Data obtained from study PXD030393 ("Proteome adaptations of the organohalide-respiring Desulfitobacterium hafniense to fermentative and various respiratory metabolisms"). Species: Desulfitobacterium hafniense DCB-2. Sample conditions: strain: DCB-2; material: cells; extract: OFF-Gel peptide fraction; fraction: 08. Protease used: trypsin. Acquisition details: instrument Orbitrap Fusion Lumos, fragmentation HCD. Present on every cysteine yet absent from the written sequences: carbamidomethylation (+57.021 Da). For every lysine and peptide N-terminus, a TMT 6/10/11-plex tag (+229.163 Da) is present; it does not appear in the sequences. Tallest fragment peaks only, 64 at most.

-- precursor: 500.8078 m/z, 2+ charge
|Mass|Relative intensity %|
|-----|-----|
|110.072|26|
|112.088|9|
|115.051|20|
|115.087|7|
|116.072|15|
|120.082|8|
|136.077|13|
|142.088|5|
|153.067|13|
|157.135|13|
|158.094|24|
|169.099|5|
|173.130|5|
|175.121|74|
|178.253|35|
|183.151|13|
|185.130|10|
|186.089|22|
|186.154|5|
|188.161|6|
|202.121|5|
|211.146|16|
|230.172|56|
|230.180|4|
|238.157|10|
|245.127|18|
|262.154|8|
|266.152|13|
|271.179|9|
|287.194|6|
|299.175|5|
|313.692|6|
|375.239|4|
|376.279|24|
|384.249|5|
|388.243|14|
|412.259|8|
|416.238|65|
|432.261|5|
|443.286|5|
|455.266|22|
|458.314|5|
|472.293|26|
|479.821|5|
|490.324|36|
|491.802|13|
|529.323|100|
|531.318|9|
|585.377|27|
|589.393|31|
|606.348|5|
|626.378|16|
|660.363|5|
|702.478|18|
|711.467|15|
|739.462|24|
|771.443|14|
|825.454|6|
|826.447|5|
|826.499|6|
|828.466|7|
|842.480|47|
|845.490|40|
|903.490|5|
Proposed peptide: GELPLSR (prob. 99%)
Molecular formula: C41[13C]4H78N11[15N]O13; Precursor mass error: +9.4 ppm; Explained intensity: 51%; Backbone bonds with an ion: 6 of 6; Source protein: DNA topoisomerase (Dhaf_3236, B8G1K2); Location: 598-604
Peak labels:
| m/z | ion |
|---|---|
| 112.088 | immonium R-NH3 |
| 158.094 | y1-NH3 |
| 175.121 | y1 |
| 183.151 | internal LP-CO |
| 211.146 | internal LP |
| 230.172 | whole tag |
| 245.127 | y2-NH3 |
| 262.154 | y2 |
| 287.194 | b1 |
| 375.239 | y3 |
| 388.243 | a2 |
| 416.238 | b2 |
| 455.266 | y4-NH3 |
| 472.293 | y4 |
| 491.802 | parent-H2O++ |
| 529.323 | b3 |
| 585.377 | y5 |
| 626.378 | b4 |
| 711.467 | a5 |
| 739.462 | b5 |
| 826.499 | b6 |